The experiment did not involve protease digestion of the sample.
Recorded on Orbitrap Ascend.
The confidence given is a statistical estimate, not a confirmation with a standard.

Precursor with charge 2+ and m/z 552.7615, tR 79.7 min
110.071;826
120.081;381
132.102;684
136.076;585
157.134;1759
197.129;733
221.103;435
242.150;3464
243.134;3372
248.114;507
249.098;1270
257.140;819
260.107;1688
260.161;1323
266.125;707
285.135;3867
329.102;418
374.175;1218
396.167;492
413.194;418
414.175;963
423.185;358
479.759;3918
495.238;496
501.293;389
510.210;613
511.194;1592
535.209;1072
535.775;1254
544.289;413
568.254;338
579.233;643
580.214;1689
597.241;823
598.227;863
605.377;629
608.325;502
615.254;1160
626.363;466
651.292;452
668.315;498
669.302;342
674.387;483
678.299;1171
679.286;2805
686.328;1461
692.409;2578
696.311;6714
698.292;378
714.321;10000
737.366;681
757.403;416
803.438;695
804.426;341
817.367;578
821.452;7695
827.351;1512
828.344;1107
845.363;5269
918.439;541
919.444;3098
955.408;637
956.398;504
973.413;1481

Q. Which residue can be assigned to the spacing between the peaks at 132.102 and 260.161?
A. Here the gap is 128.059, a match for glutamine (Q) with its residue mass of 128.059.

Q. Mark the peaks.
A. y1 (132.102); y2 (260.161); b2 (266.125); b3 (413.194); b5 (615.254); b6 (714.321); b7 (845.363); b7^2+ (423.185); b8 (973.413); y2-H2O (242.150); y2-NH3 (243.134); y3-NH3 (374.175); b2-H2O (248.114); b2-NH3 (249.098); b3-NH3 (396.167); b4-H2O (510.210); b4-NH3 (511.194); b5-H2O (597.241); b5-NH3 (598.227); b6-H2O (696.311); b7-H2O (827.351); b7-H2O^2+ (414.175); b8-H2O (955.408); b8-NH3 (956.398); a6 (686.328); a7 (817.367); int HF-CO (257.140); int MQ (260.107); int HF (285.135); immonium H (110.071); immonium F (120.081)

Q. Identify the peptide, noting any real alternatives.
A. QHFDSVMQL 99%

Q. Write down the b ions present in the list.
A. b2, b3, b5, b6, b7 and b8.

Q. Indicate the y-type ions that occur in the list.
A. y1 and y2.